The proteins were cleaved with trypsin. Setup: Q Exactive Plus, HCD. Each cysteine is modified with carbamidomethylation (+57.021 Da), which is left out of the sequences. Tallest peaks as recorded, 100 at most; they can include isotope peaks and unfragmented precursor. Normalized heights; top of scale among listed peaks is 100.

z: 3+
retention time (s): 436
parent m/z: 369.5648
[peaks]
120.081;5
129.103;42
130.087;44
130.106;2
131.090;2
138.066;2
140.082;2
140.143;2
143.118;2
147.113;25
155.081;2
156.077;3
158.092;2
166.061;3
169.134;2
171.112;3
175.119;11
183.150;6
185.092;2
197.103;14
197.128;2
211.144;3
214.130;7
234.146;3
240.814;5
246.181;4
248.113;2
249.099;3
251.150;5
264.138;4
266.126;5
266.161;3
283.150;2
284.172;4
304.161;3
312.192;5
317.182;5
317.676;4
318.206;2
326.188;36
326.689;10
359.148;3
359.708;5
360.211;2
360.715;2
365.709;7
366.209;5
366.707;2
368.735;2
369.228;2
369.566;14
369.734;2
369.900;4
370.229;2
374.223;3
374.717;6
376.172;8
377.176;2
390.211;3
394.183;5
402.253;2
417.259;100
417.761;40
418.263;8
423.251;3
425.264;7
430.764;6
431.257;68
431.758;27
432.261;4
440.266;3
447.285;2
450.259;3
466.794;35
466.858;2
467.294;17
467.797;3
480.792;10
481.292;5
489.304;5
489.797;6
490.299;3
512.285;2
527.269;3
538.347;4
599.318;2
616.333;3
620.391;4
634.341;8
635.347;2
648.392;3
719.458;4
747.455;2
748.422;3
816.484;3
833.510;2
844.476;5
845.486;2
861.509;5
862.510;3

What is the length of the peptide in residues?
The peptide is 10 residues long.

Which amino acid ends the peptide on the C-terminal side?
Lysine, i.e. K.

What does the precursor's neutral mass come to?
1105.673 Da, obtained as 3 × (m/z − 1.00728).

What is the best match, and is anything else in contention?
GRPRPSPLVK [very high, 99%]

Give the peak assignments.
431.257 b8²⁺
130.087 y1-NH3
129.103 y1-H2O
326.188 b6²⁺
431.758 b8²⁺ M+1
147.113 y1
197.103 b2-NH3
369.566 precursor³⁺
326.689 b6²⁺ M+1
480.792 b9²⁺
634.341 b6-NH3
365.709 b7-H2O²⁺
214.130 b2
374.717 b7²⁺
317.182 b6-H2O²⁺
366.209 b7-H2O²⁺ M+1
312.192 y6-NH3²⁺
844.476 b8-NH3
861.509 b8
481.292 b9²⁺ M+1
317.676 b6-NH3²⁺
432.261 b8²⁺ M+2
369.900 precursor³⁺ M+1
246.181 y2
450.259 b4-NH3
748.422 b7
234.146 b4²⁺
862.510 b8 M+1
833.510 a8
845.486 b8-NH3 M+1
447.285 y8²⁺
131.090 y1-NH3 M+1
130.106 y1-H2O M+1
635.347 b6-NH3 M+1

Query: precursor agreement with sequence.
From the calculated m/z, 369.5646, an error of +0.5 ppm follows.

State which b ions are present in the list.
b2, b4, b6, b7, b8 and b9.

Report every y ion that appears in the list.
y1, y2 and y8.